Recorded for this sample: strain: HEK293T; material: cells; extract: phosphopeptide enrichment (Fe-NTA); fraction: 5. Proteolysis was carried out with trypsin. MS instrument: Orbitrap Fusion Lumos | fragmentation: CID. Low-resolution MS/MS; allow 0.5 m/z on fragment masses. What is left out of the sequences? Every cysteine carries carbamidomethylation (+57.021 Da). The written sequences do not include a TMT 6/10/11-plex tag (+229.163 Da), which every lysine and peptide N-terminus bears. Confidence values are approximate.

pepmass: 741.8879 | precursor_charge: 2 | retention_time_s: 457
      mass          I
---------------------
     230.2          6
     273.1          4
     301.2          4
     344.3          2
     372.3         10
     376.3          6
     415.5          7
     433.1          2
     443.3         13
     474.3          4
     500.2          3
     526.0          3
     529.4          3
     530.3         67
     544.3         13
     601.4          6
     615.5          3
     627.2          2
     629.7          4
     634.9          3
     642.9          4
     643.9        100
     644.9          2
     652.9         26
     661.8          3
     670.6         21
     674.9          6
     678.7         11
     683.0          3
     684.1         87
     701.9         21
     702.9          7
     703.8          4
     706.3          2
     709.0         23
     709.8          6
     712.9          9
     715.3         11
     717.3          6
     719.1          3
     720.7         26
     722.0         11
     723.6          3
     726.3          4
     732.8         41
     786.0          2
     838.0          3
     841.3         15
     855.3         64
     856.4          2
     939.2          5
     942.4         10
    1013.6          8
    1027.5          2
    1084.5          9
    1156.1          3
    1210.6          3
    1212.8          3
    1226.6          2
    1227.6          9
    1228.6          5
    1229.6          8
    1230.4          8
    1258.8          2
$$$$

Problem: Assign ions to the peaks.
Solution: a_1 at 273.1 | b_1 at 301.2 | a_2 at 344.3 | b_2 at 372.3 | y_1 at 376.3 | b_3 at 443.3 | y_3 at 530.3 | b_4 at 544.3 | b_5 at 601.4 | y_5-H3PO4 at 670.6 | b_6 at 715.3 | p-H2O(2+) at 732.8 | y_7-H3PO4 at 841.3 | b_8-H3PO4 at 855.3 | b_8-H3PO4 iso1 at 856.4 | y_8-H3PO4 at 942.4 | y_9-H3PO4 at 1013.6 | y_10-H3PO4 at 1084.5

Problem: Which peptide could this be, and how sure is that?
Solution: AAATGNAS[Phospho]PGK (99%)

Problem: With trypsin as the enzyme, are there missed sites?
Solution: It has none.

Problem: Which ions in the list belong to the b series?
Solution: b1, b2, b3, b4, b5 and b6.